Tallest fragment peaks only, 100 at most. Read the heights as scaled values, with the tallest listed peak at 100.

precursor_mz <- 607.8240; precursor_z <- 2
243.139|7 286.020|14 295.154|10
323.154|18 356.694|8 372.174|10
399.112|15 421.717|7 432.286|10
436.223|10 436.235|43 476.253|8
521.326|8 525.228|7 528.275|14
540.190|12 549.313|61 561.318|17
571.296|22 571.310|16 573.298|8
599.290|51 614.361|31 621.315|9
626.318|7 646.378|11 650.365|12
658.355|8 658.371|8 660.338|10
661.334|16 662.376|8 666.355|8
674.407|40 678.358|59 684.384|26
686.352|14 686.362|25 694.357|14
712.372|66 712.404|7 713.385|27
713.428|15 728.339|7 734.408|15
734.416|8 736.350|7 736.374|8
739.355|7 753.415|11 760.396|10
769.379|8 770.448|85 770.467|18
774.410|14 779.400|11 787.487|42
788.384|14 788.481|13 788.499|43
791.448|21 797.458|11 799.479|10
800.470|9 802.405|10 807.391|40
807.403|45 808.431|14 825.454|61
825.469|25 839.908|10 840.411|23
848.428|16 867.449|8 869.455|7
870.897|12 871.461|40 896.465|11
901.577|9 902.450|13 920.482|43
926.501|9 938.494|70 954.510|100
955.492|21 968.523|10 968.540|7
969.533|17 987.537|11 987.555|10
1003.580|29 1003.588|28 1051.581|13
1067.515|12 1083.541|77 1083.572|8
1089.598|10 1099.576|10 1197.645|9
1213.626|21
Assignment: YLANHLLEQ[Deamidated]I
Match probability: 0.99
Could also be: n/a
Modifications: deamidation on Q9
Formula: C56H87N13O17
Precursor error: -0.7 ppm
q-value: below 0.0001
Annotation: 356.694 -> b6^2+ | 372.174 -> y3-18 | 571.296 -> a5 | 599.290 -> b5 | 684.384 -> a6 | 694.357 -> b6-18 | 712.372 -> b6 | 736.374 -> y6-17 | 753.415 -> y6 | 808.431 -> b7-17 | 825.469 -> b7 | 867.449 -> y7 | 920.482 -> y8-18 | 938.494 -> y8 | 954.510 -> b8 | 1051.581 -> y9 | 1083.541 -> b9

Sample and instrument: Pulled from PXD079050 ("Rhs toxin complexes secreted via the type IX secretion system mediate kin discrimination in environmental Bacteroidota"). Species: Chryseobacterium nematophagum. Sample details: material: culture supernatant (secreted proteins); genotype: wild type; time: overnight culture; extract: TCA precipitation. Protein digestion was performed with trypsin. Source instrument: timsTOF HT.